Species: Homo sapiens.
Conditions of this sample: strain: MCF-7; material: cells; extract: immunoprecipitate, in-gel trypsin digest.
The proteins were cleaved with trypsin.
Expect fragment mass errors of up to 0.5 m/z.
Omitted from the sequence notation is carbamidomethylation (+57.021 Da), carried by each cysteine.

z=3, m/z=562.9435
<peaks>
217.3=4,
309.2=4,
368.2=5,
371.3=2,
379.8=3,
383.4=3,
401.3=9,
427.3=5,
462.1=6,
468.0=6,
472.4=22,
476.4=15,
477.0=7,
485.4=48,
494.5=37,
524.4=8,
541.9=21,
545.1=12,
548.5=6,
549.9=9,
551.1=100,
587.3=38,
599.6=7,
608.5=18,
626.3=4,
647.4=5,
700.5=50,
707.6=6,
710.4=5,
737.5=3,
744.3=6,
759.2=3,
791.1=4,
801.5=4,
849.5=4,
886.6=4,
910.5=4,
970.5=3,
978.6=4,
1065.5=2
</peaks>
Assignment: RSGGGAGSNGSVLDPAER
Conf.: good, 90%
Chemical formula: C66H111N25O27
Calculated mass: 1685.8081 Da
Error: +0.3 ppm
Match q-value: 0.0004
Precursor neutral mass: 1685.809 Da
Stretches of unproven order: R1-N9, S11-V12, P15-R18
Peak identities: y5 (587.3), y6 (700.5), y8 (886.6), b9 (744.3), b10 (801.5), b10^2+ (401.3), b12^2+ (494.5), b13^2+ (551.1), b14^2+ (608.5), b12-NH3 (970.5), b12-H2O^2+ (485.4), b13-H2O^2+ (541.9), y4 or y9^2+ (472.4)